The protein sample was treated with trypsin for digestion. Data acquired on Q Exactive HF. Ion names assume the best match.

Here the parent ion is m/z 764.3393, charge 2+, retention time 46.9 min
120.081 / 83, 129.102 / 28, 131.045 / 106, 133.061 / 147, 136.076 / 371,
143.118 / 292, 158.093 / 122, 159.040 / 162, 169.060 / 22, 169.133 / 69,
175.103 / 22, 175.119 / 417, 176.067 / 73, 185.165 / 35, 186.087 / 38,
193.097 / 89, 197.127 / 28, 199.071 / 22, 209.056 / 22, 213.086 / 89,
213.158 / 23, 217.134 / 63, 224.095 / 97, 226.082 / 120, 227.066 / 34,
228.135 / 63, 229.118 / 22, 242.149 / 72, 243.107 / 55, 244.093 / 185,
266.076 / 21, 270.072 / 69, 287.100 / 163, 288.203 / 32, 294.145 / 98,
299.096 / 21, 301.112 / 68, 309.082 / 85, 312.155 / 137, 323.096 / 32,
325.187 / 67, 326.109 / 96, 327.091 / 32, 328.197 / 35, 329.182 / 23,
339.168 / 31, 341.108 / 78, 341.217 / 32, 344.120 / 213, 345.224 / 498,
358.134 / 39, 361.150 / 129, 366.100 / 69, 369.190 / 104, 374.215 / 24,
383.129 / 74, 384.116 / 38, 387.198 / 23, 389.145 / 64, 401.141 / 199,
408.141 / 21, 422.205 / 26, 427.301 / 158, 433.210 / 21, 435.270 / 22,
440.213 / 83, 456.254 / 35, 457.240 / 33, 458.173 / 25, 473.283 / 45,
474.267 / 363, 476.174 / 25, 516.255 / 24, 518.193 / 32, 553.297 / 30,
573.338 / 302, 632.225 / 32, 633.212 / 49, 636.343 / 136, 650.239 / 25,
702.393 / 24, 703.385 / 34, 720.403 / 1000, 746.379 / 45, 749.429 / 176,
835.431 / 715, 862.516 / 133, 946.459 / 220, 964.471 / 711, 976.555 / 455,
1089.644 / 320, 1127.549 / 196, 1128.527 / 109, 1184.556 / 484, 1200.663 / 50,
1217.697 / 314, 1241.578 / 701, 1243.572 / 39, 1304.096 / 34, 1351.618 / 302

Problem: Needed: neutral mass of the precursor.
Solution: Take the m/z, subtract 1.00728, multiply what remains by 2, and you get 1526.664 Da.

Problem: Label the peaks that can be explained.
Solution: 720.403 y(6); 835.431 y(7); 964.471 y(8); 1241.578 y(11); 345.224 y(3); 1184.556 y(10); 175.119 y(1); 136.076 immonium Y; 474.267 y(4); 573.338 y(5); 1351.618 y(12)-H2O; 946.459 y(8)-H2O; 344.120 b(3); 401.141 b(4); 287.100 b(2); 159.040 b(1); 158.093 y(1)-NH3; 131.045 a(1); 326.109 b(3)-H2O; 120.081 immonium F; 383.129 b(4)-H2O; 270.072 b(2)-NH3; 243.107 internal QGG; 186.087 internal QG; 384.116 b(4)-NH3; 456.254 y(4)-H2O; 328.197 y(3)-NH3; 457.240 y(4)-NH3; 288.203 y(2); 327.091 b(3)-NH3; 702.393 y(6)-H2O; 229.118 internal VE; 433.210 internal FVEG; 408.141 internal YED

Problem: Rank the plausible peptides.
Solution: (carb)-DQGGYEDFVEGLR (prob. 85%)

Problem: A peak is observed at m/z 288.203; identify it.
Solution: The peak at m/z 288.203 is y(2): the last 2 residues (LR), charge 1+.